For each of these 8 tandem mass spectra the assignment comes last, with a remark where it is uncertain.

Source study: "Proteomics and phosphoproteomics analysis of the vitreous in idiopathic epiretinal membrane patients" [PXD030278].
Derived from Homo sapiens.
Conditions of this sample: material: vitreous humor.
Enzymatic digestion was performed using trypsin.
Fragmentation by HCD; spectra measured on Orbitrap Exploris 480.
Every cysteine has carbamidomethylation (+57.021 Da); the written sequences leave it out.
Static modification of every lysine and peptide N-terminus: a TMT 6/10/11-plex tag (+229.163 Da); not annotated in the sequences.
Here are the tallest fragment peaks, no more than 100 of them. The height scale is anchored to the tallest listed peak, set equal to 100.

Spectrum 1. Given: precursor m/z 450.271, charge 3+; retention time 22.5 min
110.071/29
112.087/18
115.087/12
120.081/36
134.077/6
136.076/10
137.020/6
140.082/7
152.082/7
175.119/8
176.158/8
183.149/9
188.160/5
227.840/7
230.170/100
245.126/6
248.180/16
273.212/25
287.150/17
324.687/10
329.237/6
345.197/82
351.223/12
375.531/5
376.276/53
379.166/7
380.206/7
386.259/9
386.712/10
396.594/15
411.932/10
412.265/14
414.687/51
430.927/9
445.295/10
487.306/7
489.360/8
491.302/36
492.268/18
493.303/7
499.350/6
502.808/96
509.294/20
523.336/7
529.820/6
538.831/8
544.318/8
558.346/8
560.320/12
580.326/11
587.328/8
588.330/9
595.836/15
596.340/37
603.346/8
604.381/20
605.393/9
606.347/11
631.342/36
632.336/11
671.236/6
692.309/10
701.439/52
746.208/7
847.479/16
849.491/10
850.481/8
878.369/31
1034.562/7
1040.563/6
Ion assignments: 112.087 is immonium R-NH3, 120.081 is immonium F, 230.170 is intact tag, 324.687 is b3++, 345.197 is b1, 351.223 is y4++, 376.276 is y1, 491.302 is y2, 492.268 is b2, 502.808 is y6++, 631.342 is b3-NH3, 701.439 is y4
Candidate: DFRIPDK
Estimated probability: 75%
Could also be: DFRPIDK (prob. 15%)
The order of two neighbouring residues is in doubt.

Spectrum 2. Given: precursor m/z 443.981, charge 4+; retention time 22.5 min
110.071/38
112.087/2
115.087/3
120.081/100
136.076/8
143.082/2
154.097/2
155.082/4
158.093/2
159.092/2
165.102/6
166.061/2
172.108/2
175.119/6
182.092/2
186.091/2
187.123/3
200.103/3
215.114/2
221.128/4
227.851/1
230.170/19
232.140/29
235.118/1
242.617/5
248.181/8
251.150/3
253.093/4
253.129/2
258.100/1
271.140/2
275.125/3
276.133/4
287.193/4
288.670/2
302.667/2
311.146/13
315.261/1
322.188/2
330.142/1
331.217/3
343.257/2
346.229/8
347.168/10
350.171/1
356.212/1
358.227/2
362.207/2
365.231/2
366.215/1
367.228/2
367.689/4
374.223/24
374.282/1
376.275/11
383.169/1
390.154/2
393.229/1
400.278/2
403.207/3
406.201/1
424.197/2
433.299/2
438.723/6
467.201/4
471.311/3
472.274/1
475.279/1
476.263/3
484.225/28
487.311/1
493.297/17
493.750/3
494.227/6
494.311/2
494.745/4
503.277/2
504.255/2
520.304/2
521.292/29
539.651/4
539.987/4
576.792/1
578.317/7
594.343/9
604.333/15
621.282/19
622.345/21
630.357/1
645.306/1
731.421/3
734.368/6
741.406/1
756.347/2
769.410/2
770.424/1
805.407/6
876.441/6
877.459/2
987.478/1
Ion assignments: 110.071 is immonium H, 112.087 is immonium R-NH3, 115.087 is int(AA-CO), 120.081 is immonium F, 143.082 is int(AA), 158.093 is y1-NH3, 172.108 is int(QA-CO), 175.119 is y1, 200.103 is int(QA), 215.114 is y2-NH3, 230.170 is intact tag, 232.140 is y2, 242.617 is y4++, 251.150 is int(LH), 253.093 is int(HD), 271.140 is int(QAA), 275.125 is int(HH), 276.133 is int(FQ), 287.193 is b1, 311.146 is y5++, 322.188 is int(ALH), 330.142 is y3-NH3, 346.229 is a2, 347.168 is y3, 356.212 is b2-H2O, 367.689 is y6++, 374.223 is b2, 390.154 is int(HHD), 403.207 is y7++, 438.723 is y8++, 467.201 is y4-NH3, 484.225 is y4, 493.297 is a3, 493.750 is y9-H2O++, 503.277 is b3-H2O, 521.292 is b3, 594.343 is a4, 604.333 is b4-H2O, 621.282 is y5, 622.345 is b4, 734.368 is y6, 769.410 is b5, 805.407 is y7, 876.441 is y8, 987.478 is y9-NH3
Candidate: GSFTFQAALHHDGR
Estimated probability: 99%
Formula: C76[13C]4H118N23[15N]O22; Monoisotopic mass: 1771.8957 Da; Bond coverage: 13 of 13; Taxon: Homo sapiens

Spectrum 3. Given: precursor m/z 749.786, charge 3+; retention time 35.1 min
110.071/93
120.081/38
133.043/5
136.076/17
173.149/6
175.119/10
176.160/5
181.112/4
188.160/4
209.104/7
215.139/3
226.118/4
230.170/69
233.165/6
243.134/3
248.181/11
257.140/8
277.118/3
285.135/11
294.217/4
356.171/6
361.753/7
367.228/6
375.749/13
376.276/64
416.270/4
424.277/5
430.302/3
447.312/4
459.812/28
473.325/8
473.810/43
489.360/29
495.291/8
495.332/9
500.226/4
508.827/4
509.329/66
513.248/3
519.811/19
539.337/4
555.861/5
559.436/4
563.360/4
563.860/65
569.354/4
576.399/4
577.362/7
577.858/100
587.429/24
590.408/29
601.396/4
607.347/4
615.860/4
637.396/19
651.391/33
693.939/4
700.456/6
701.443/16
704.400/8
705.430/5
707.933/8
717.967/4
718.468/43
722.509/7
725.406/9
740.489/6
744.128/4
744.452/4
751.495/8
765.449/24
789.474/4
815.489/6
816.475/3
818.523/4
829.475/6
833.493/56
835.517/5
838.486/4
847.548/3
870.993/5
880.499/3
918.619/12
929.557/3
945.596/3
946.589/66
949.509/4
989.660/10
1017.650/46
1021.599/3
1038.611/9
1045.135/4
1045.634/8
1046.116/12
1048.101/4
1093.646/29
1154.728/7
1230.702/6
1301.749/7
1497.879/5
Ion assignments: 110.071 is immonium H, 120.081 is immonium F, 136.076 is immonium Y, 209.104 is int(AH), 215.139 is int(TL), 230.170 is intact tag, 257.140 is int(HF-CO), 285.135 is int(HF), 294.217 is b1++, 356.171 is int(AHF), 375.749 is b2++, 376.276 is y1, 424.277 is b3++, 473.810 is b4++, 489.360 is y2, 509.329 is b5++, 513.248 is int(HFID), 559.436 is a1, 577.858 is b6++, 587.429 is b1, 590.408 is y3, 607.347 is y8-NH3++, 615.860 is y8++, 651.391 is b7++, 700.456 is y4-H2O, 701.443 is y4-NH3, 707.933 is b8++, 718.468 is y4, 765.449 is b9++, 815.489 is y5-H2O, 816.475 is y5-NH3, 829.475 is b10++, 833.493 is y5, 847.548 is b3, 870.993 is b11-H2O++, 929.557 is y6-NH3, 989.660 is a5, 1017.650 is b5, 1093.646 is y7, 1230.702 is y8, 1301.749 is y9
Candidate: KYPVAHFIDQTLK
Estimated probability: 99%
Formula: C98[13C]12H174N21[15N]3O25; Monoisotopic mass: 2246.3396 Da; Bond coverage: 12 of 12; Taxon: Homo sapiens

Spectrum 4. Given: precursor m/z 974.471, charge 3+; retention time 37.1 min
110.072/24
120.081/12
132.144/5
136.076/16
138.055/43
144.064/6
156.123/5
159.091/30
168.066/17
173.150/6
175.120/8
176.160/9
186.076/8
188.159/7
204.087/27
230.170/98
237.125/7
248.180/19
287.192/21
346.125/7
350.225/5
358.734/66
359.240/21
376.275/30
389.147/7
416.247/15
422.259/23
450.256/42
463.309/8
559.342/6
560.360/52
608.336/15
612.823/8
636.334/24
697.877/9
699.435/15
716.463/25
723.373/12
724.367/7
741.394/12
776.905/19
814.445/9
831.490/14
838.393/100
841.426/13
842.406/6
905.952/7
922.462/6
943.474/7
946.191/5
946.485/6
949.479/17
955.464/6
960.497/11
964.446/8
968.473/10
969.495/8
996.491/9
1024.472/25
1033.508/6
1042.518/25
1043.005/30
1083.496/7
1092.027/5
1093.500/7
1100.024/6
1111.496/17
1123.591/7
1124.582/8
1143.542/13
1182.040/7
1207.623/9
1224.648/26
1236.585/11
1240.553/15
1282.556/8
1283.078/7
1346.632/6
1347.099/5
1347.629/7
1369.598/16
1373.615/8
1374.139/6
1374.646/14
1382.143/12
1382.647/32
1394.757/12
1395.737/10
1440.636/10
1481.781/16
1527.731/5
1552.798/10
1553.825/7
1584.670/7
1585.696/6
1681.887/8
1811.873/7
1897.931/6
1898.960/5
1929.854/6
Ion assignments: 136.076 is immonium Y, 159.091 is immonium W, 230.170 is intact tag, 287.192 is b1, 346.125 is int(SEE), 350.225 is y4-NH3++, 358.734 is y4++, 376.275 is y1, 389.147 is int(WSD), 416.247 is y5++, 422.259 is a2, 450.256 is b2, 463.309 is y2, 560.360 is y3, 608.336 is a3, 612.823 is y8++, 636.334 is b3, 697.877 is y10++, 699.435 is y4-NH3, 716.463 is y4, 723.373 is b4, 741.394 is y11++, 776.905 is y12++, 831.490 is y5, 838.393 is b5, 841.426 is y13++, 905.952 is y14++, 949.479 is y15++, 968.473 is precursor-H2O+++, 1024.472 is b6, 1033.508 is y16-H2O++, 1042.518 is y16++, 1093.500 is b7-H2O, 1100.024 is y17++, 1111.496 is b7, 1123.591 is y7, 1143.542 is y18++, 1207.623 is y8-NH3, 1224.648 is y8, 1236.585 is y19++, 1240.553 is b8, 1369.598 is b9, 1394.757 is y10, 1440.636 is b10, 1481.781 is y11, 1552.798 is y12, 1584.670 is b12, 1681.887 is y13, 1897.931 is y15
Candidate: GYWSDWSEEASGITYEDRPSK
Estimated probability: 99%
Formula: C125[13C]8H191N29[15N]2O43; Monoisotopic mass: 2920.3921 Da; Bond coverage: 19 of 20; Taxon: Homo sapiens

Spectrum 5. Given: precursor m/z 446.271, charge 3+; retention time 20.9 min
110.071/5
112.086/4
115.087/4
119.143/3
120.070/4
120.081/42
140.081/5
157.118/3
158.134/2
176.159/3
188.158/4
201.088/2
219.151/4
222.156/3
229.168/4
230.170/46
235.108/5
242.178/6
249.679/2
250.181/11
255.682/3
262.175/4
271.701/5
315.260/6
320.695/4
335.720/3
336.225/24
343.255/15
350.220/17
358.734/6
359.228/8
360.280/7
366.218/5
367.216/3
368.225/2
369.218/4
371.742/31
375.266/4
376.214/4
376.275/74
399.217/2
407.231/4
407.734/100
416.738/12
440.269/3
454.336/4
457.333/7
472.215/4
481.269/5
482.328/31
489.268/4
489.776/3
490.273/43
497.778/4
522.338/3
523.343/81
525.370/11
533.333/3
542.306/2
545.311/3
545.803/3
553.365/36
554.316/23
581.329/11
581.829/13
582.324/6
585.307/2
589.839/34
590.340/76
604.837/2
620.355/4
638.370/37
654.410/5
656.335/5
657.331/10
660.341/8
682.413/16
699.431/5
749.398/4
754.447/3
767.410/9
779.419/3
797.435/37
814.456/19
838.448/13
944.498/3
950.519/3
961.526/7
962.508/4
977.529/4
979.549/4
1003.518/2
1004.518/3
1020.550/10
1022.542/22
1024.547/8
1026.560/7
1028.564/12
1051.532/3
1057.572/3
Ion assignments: 112.086 is immonium R-NH3, 120.081 is immonium F, 201.088 is int(AE), 230.170 is intact tag, 250.181 is b2++, 262.175 is y2++, 315.260 is a1, 343.255 is b1, 350.220 is b4++, 376.275 is y1, 399.217 is b5-NH3++, 407.734 is b5++, 440.269 is precursor-H2O+++, 472.215 is int(RAED), 481.269 is b6++, 482.328 is b2-NH3, 489.268 is y6-NH3++, 497.778 is y6++, 523.343 is y2, 553.365 is b3-NH3, 620.355 is y3-H2O, 638.370 is y3, 682.413 is b4-NH3, 699.431 is b4, 749.398 is y4-H2O, 767.410 is y4, 797.435 is b5-NH3, 814.456 is b5, 838.448 is y5, 944.498 is b6-NH3, 961.526 is b6, 977.529 is y6-NH3
Candidate: IRAEDFK
Estimated probability: 99%
Formula: C55[13C]8H103N13[15N]2O16; Monoisotopic mass: 1335.7916 Da; Bond coverage: 6 of 6; Taxon: Homo sapiens

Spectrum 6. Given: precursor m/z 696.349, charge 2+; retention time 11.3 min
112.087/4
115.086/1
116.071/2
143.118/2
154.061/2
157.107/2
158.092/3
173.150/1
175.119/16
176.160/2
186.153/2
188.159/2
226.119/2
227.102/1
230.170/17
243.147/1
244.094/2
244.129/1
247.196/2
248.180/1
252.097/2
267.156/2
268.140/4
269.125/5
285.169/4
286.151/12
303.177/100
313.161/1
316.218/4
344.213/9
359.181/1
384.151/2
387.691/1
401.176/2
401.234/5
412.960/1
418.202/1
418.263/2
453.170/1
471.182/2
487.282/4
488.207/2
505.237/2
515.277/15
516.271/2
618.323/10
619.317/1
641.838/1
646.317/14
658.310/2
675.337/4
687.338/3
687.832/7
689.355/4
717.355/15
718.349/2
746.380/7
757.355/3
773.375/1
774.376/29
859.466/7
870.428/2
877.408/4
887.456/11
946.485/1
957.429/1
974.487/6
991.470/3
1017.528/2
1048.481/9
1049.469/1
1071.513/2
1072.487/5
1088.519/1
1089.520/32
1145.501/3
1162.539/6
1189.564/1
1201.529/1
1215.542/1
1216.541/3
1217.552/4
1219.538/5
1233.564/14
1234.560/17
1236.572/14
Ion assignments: 112.087 is immonium R-NH3, 157.107 is y1-H2O, 158.092 is y1-NH3, 175.119 is y1, 230.170 is intact tag, 244.094 is int(DQ), 285.169 is y2-H2O, 286.151 is y2-NH3, 303.177 is y2, 316.218 is a1, 344.213 is b1, 401.176 is y3-NH3, 401.234 is b2, 418.202 is y3, 487.282 is a3, 488.207 is y4-NH3, 505.237 is y4, 515.277 is b3, 618.323 is y5, 646.317 is b4, 658.310 is y6-NH3, 675.337 is y6, 687.338 is precursor-H2O++, 687.832 is precursor-NH3++, 689.355 is a5, 717.355 is b5, 746.380 is y7, 757.355 is b6-NH3, 774.376 is b6, 859.466 is a7, 870.428 is b7-NH3, 887.456 is b7, 974.487 is b8, 991.470 is y9, 1048.481 is y10, 1071.513 is b9-H2O, 1072.487 is b9-NH3, 1089.520 is b9
Candidate: NGNMAGISDQR
Estimated probability: 99%
Formula: C52[13C]4H95N18[15N]O20S; Monoisotopic mass: 1390.6826 Da; Bond coverage: 10 of 10; Taxon: Homo sapiens

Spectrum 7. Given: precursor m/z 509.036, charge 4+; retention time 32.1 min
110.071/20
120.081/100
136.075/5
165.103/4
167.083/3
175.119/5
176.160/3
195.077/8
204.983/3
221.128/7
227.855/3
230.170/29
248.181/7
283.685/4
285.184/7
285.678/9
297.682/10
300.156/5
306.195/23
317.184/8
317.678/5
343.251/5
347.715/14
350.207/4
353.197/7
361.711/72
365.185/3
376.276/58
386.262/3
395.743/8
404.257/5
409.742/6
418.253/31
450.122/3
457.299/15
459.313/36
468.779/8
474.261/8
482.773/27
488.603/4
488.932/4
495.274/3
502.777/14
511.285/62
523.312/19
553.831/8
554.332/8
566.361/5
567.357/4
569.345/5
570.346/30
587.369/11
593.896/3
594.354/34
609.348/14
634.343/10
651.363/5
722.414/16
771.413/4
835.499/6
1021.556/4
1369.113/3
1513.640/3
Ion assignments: 110.071 is immonium H, 120.081 is immonium F, 230.170 is intact tag, 297.682 is b3++, 300.156 is int(LEG), 317.678 is y3-NH3++, 343.251 is b1, 353.197 is b4-NH3++, 361.711 is b4++, 376.276 is y1, 409.742 is b5-NH3++, 418.253 is b5++, 457.299 is b2, 459.313 is y2-CH4SO, 474.261 is b6-NH3++, 482.773 is b6++, 502.777 is b7-NH3++, 511.285 is b7++, 523.312 is y2, 566.361 is a3, 587.369 is y3-CH4SO, 594.354 is b3, 609.348 is b9-H2O++, 634.343 is y3-NH3, 651.363 is y3, 722.414 is b4, 835.499 is b5, 1021.556 is b7
Candidate: LNHQLEGLTFQM(ox)K
Estimated probability: 99%
Formula: C85[13C]8H151N21[15N]2O25S; Monoisotopic mass: 2032.1181 Da; Bond coverage: 10 of 12; Taxon: Homo sapiens

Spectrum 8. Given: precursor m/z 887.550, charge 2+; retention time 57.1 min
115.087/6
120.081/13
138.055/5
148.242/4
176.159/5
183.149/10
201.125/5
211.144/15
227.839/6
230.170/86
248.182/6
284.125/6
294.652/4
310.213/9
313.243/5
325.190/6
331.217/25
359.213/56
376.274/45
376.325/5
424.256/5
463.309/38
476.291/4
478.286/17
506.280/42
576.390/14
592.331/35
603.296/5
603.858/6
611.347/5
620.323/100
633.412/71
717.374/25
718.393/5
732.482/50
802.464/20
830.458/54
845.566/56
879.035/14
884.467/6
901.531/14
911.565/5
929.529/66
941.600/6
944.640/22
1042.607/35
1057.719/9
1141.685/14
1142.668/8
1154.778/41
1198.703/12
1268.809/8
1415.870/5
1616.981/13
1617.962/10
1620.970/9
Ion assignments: 120.081 is immonium F, 183.149 is int(PL-CO), 201.125 is int(LS), 211.144 is int(PL), 230.170 is intact tag, 310.213 is int(PLV), 331.217 is a1, 359.213 is b1, 376.274 is y1, 424.256 is int(NPLV), 463.309 is y2, 478.286 is a2, 506.280 is b2, 576.390 is y3, 592.331 is a3, 603.296 is b3-NH3, 620.323 is b3, 633.412 is y4, 717.374 is b4, 732.482 is y5, 802.464 is a5, 830.458 is b5, 845.566 is y6, 879.035 is precursor-NH3++, 901.531 is a6, 929.529 is b6, 944.640 is y7, 1042.607 is b7, 1057.719 is y8, 1141.685 is b8, 1154.778 is y9, 1198.703 is b9, 1268.809 is y10, 1415.870 is y11
Candidate: EFNPLVIVGLSK
Estimated probability: 99%
Formula: C78[13C]8H142N16[15N]2O21; Monoisotopic mass: 1773.0806 Da; Bond coverage: 11 of 11; Taxon: Homo sapiens